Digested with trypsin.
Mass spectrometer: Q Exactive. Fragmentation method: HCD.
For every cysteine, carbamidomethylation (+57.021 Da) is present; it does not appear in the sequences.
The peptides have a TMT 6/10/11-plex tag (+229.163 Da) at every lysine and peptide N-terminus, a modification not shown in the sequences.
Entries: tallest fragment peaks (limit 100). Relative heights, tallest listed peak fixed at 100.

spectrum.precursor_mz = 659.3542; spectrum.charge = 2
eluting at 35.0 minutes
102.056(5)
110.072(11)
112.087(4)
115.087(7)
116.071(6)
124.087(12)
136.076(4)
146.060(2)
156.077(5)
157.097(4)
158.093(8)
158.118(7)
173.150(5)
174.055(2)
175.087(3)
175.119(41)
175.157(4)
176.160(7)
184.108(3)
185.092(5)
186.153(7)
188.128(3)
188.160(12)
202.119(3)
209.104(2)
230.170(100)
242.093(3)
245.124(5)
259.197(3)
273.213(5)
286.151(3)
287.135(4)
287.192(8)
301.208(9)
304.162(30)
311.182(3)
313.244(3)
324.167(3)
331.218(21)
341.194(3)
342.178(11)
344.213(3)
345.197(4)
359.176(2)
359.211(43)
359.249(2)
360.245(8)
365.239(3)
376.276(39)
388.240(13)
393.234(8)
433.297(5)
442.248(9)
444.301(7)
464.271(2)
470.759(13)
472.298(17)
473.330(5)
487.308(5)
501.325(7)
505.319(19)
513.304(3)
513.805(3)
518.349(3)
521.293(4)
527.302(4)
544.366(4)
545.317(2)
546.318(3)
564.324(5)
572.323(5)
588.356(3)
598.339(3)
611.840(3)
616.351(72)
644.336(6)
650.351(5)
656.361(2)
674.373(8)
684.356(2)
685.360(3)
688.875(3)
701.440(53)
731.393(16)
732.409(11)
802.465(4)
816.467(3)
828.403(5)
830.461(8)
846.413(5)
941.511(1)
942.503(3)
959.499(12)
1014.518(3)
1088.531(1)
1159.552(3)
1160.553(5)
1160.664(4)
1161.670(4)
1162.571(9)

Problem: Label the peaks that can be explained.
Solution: Imm-E = 102.06; Imm-R-NH3 = 112.09; y1-NH3 = 158.09; y1 = 175.12; cleaved tag = 230.17; y2-NH3 = 245.12; a1 = 331.22; y3-H2O = 341.19; y3-NH3 = 342.18; b1 = 359.21; a2 = 444.30; b2 = 472.30; y6 = 644.34; p-H2O++ = 650.35; b3-H2O = 656.36; b3 = 674.37; b4 = 731.39; a5 = 802.47; y7-H2O = 828.40; b5 = 830.46; y7 = 846.41; b6 = 959.50

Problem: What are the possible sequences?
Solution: EIW[+15.9949]GVEPSR
Confidence: 0.90

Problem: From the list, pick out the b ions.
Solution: b1, b2, b3, b4, b5 and b6.

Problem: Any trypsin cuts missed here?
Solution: It has none.

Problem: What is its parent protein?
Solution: Glycogen phosphorylase, muscle form (Pygm, Q9WUB3), residues 824 to 832; the same sequence is also encoded elsewhere (other genes: 1).

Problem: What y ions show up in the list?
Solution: y1, y6 and y7.